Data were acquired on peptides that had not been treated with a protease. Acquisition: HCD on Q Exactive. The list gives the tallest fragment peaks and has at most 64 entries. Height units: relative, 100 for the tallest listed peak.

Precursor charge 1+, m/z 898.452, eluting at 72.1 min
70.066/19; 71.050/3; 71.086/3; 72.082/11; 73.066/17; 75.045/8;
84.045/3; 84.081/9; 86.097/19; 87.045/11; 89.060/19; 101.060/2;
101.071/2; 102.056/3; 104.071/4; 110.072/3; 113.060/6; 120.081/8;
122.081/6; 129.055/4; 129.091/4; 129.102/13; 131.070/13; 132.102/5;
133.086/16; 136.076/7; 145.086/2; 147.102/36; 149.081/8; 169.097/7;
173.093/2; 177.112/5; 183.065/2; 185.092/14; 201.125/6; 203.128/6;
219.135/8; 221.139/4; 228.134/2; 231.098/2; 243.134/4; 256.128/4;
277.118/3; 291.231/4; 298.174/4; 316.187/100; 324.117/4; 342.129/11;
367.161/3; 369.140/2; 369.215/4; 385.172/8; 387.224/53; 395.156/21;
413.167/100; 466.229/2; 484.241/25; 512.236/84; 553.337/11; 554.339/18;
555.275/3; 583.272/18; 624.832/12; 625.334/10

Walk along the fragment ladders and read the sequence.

Charge 1+ and m/z 898.452 put the neutral mass of the precursor at 897.445 Da.

Stepping through the y ions from the C-terminus, beginning from water plus a proton (19.018):
y1 132.102: +113.084 = L/I
y2 219.135: +87.033 = S
y3 316.187: +97.052 = P
y4 387.224: +71.037 = A
Beyond the last y ion, up to the whole peptide (MH+): 511.23 = a gap that this step does not resolve

Beginning at a proton (1.007), read the b ions from the N-terminus:
b? 342.129: +341.122 = a gap that this step does not resolve
b? 413.167: +71.038 = A
b? 512.236: +99.069 = V
b? 583.272: +71.036 = A
What is left from the last b ion to MH+ less water: 297.17 = a gap that this step does not resolve

That gives [341.122]AVAPSL; these steps do not settle the rest. Each L may be isoleucine.

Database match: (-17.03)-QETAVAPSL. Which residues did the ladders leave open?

341.122: (-17.03)-QET, 341.122 by calculation
Calculated mass 897.444 Da; observed 897.445 Da.

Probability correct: 99%
Peaks accounted for:
316.187: y_3
413.167: b_4
512.236: b_5
387.224: y_4
484.241: a_5
395.156: b_4-H2O
86.097: imm. L/I
70.066: imm. P
583.272: b_6
185.092: int. PS
72.082: imm. V
342.129: b_3
219.135: y_2
385.172: a_4
169.097: int. AP
201.125: y_2-H2O
132.102: y_1
369.215: y_4-H2O
256.128: int. APS
298.174: y_3-H2O
84.045: a_1
102.056: imm. E
555.275: a_6
173.093: int. TA
101.071: imm. Q
231.098: int. ET